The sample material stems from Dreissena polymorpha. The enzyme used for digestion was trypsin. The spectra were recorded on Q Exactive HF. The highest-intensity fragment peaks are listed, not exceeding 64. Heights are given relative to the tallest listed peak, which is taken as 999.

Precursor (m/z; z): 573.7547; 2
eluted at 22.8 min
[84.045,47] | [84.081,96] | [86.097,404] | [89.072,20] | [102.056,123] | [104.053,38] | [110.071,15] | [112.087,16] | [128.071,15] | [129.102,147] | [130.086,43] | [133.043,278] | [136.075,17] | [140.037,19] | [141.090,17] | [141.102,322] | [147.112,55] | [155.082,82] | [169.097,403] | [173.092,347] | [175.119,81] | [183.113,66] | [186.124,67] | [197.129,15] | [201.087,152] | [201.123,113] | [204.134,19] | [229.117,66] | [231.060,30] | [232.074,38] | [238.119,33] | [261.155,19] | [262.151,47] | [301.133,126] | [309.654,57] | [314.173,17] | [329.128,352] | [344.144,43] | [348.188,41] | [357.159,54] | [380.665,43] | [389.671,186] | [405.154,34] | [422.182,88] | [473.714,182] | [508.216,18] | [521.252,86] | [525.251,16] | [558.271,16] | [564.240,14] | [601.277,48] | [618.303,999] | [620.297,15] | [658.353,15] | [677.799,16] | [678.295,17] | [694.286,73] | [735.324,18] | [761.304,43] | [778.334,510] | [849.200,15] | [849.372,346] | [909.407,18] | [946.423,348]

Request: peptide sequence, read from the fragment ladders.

Charge 2+ and m/z 573.7547 put the neutral mass of the precursor at 1145.495 Da.

Take water plus a proton (19.018) as the start and read the y series from the C-terminus:
y1 175.119: +156.101 = R
y2 262.151: +87.032 = S
y3 422.182: +160.031 = C(+57.02)
y4 521.252: +99.070 = V
y5 618.303: +97.051 = P
y6 778.334: +160.031 = C(+57.02)
y7 849.372: +71.038 = A
y8 946.423: +97.051 = P
What remains between the final y ion and the whole peptide (MH+)? 200.08 = tentatively A + E, order unknown

That gives <200.08>PAC(+57.02)PVC(+57.02)SR; these steps do not settle the rest.

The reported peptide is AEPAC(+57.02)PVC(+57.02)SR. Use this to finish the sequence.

AE weighs 200.080, for the gap of 200.08.
Peptide mass: 1145.496 Da (calculated).

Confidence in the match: 99%
Matched peaks: 84.045 -> imm E-H2O | 102.056 -> imm E | 112.087 -> imm R-NH3 | 133.043 -> imm C(cam) | 141.102 -> int. PA-CO | 169.097 -> int. PA | 173.092 -> a2 | 175.119 -> y1 | 197.129 -> int. PV | 201.087 -> b2 | 232.074 -> int. AC(+57.02) | 262.151 -> y2 | 309.654 -> y5 2+ | 329.128 -> int. PAC(+57.02) | 357.159 -> int. C(+57.02)PV | 380.665 -> y6-H2O 2+ | 389.671 -> y6 2+ | 405.154 -> y3-NH3 | 422.182 -> y3 | 473.714 -> y8 2+ | 521.252 -> y4 | 525.251 -> int. PAC(+57.02)PV | 601.277 -> y5-NH3 | 618.303 -> y5 | 761.304 -> y6-NH3 | 778.334 -> y6 | 849.372 -> y7 | 946.423 -> y8